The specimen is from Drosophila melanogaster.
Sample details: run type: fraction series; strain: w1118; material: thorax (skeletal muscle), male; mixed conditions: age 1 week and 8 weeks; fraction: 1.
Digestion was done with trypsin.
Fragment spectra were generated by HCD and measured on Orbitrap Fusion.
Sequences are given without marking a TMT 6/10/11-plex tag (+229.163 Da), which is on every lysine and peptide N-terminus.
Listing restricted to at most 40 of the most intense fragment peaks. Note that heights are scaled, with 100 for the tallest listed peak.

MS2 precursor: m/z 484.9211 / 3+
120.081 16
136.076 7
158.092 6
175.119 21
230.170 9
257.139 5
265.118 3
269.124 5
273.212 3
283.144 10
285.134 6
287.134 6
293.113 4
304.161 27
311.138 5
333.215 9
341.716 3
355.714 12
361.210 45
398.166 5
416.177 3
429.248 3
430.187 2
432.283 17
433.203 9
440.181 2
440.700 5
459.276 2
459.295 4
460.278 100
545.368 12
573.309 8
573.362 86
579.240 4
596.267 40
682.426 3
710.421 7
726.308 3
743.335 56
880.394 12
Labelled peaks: imm(F) = 120.081, imm(Y) = 136.076, y1-NH3 = 158.092, y1 = 175.119, cleaved tag = 230.170, HF-CO internal = 257.139, YE-CO internal = 265.118, FY-CO internal = 283.144, HF internal = 285.134, y2-NH3 = 287.134, YE internal = 293.113, y2 = 304.161, FY internal = 311.138, a1 = 333.215, b4++ = 355.714, b1 = 361.210, y3-NH3 = 416.177, b5++ = 429.248, a2 = 432.283, y3 = 433.203, FYE internal = 440.181, y6++ = 440.700, b2 = 460.278, a3 = 545.368, b3 = 573.362, y4-NH3 = 579.240, y4 = 596.267, a4 = 682.426, b4 = 710.421, y5-NH3 = 726.308, y5 = 743.335, y6 = 880.394
Candidates, best first:
1) MVIHFYEER, 0.99
Elemental formula: C64[13C]4H102N15[15N]O17S
Calculated mass: 1451.7434 Da
Intensity explained: 95%
Backbone bonds with an ion: 8 of 8
Protein: Heterochromatin protein 1 (Su(var)205, P05205)
Order not fixed by the main ion series: none